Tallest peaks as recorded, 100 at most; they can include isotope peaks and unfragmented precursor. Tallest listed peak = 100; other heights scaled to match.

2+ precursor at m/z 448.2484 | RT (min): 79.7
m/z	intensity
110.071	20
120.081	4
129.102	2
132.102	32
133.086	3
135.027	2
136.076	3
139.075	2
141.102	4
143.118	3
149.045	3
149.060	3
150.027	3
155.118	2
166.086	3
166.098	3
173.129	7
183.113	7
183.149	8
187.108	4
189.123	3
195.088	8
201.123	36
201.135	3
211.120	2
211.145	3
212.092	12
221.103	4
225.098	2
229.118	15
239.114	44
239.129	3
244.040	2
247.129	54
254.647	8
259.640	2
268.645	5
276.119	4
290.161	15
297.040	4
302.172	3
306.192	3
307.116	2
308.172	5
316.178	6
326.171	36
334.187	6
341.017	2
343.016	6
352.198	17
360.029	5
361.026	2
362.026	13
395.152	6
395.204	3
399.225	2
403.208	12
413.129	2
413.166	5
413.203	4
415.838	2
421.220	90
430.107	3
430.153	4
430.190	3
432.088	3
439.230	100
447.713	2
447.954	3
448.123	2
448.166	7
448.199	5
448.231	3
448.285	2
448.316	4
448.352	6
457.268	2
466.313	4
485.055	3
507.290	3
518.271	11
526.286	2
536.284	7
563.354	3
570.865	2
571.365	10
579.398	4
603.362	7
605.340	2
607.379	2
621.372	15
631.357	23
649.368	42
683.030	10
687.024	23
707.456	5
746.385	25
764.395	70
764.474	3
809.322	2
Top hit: HTISPLDL (confidence 0.99)
Calculated mass: 894.4811 Da
Intensity explained: 69%
Bond coverage: 6 of 7
Protein match: Poly(rC)-binding protein 1 (PCBP1, Q15365)
Location: 228-235
Protein's organism: Homo sapiens
Residues the ladder does not order: H1-T2
Interpreted peaks: [(110.071, "immonium H"), (132.102, "y1"), (173.129, "internal IS-28"), (183.113, "internal IS-18"), (183.149, "internal PL-28"), (201.123, "internal IS"), (211.120, "a2"), (211.145, "internal PL"), (221.103, "b2-18"), (229.118, "y2-18"), (239.114, "b2"), (247.129, "y2"), (259.640, "b5-18^2+"), (268.645, "b5^2+"), (302.172, "internal TIS"), (326.171, "internal PLD"), (334.187, "b3-18"), (352.198, "b3"), (399.225, "internal TISP"), (413.203, "internal SPLD"), (421.220, "b4-18"), (439.230, "b4"), (457.268, "y4"), (518.271, "b5-18"), (526.286, "y5-18"), (536.284, "b5"), (621.372, "a6"), (631.357, "b6-18"), (649.368, "b6"), (746.385, "b7-18"), (764.395, "b7")]

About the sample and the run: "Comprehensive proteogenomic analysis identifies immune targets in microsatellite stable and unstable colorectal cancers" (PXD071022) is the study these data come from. The material is from Homo sapiens. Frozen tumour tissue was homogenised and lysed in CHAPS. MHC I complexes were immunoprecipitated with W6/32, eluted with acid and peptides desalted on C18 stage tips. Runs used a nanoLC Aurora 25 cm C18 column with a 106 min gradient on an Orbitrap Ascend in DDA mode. Which protease was used? None; the peptides were measured undigested. Measurements were performed with Orbitrap Ascend as the instrument.